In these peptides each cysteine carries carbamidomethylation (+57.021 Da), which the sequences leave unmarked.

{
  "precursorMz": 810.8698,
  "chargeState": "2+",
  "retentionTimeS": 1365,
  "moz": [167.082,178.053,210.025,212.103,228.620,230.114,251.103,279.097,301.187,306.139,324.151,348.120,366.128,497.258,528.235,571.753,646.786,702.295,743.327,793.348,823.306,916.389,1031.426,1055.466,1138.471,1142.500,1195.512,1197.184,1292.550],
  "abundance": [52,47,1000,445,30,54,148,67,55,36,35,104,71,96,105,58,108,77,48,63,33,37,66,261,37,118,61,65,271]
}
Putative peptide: GTAVPGYCLSTHDDK
Probability correct: 90%
Mods: only the fixed ones | Formula: C68H105N19O25S | Share of listed intensity explained: 29% | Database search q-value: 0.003
Peak assignments: b3-H2O at 212.103, b3 at 230.114, y11^2+ at 646.786, y6 at 702.295, y9 at 1138.471, y10 at 1195.512, y11 at 1292.550

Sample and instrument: Experimental condition: organism: Plasmodium falciparum. The protease used was trypsin. Fragmentation mode: HCD.